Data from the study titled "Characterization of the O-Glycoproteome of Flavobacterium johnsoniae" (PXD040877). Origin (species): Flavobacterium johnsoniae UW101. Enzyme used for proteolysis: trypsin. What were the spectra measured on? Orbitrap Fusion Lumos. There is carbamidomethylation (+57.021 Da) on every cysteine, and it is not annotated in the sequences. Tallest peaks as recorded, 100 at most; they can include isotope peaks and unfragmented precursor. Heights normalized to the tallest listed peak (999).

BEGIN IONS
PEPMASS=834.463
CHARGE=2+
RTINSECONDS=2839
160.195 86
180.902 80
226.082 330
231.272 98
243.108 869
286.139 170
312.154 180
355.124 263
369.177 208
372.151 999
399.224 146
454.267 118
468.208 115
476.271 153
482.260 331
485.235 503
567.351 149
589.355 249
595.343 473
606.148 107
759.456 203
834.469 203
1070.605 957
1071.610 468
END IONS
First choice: NQELIPVDGILISEK, 0.99
Modifications: none
Formula: C74H126N18O25
Monoisotopic mass: 1666.9142 Da
Explained intensity: 89%
Cleavages seen: 7 of 14
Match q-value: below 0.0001
Measured neutral mass: 1666.911 Da
Order not shown by the fragments: N1-Q2, P6-D8, G9-I10, I12-K15
Marked peaks:
226.082 b2-NH3
243.108 b2
286.139 int. DGI
312.154 int. PVD
355.124 b3-NH3
369.177 int. PVDG
372.151 b3
399.224 int. DGIL
468.208 b4-NH3
476.271 y4
482.260 int. PVDGI
485.235 b4
589.355 y5
595.343 int. PVDGIL
759.456 y7
1070.605 y10
1071.610 y10 isotope